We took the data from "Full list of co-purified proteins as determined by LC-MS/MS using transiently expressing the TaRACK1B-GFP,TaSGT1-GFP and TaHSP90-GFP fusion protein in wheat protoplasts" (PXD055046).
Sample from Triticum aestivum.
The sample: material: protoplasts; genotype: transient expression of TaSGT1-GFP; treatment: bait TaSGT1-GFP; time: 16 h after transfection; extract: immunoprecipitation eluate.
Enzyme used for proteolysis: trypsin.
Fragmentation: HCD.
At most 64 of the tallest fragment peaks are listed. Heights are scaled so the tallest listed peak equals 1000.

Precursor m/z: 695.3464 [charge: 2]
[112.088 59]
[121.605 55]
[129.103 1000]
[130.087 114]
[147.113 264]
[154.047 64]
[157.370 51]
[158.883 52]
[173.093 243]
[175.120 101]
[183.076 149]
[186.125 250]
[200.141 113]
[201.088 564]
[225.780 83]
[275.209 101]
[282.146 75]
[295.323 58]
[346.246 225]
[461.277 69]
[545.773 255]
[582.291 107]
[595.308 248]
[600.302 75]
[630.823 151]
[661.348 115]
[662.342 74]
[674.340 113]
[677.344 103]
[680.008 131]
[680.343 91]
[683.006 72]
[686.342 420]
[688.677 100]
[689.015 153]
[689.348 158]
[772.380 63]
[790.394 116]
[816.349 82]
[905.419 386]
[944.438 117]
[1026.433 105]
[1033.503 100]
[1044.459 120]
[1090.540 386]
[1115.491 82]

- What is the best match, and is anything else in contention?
  EAVGKDEAEDAKK (confident, 99%)

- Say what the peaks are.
  129.103 y1-H2O, 130.087 y1-NH3, 147.113 y1, 173.093 a2, 183.076 b2-H2O, 186.125 int GK, 200.141 int AK, 201.088 b2, 275.209 y2, 282.146 b3-H2O, 346.246 y3, 461.277 y4, 545.773 y10++, 582.291 b6-H2O, 595.308 y11++, 600.302 b6, 630.823 y12++, 661.348 y6, 686.342 parent-H2O++, 772.380 y7-H2O, 790.394 y7, 905.419 y8, 1026.433 b10-H2O, 1033.503 y9, 1044.459 b10, 1090.540 y10, 1115.491 b11

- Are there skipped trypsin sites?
  Missed cleavage count: 2; located after K5 and K12.

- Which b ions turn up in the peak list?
  b2, b6, b10 and b11.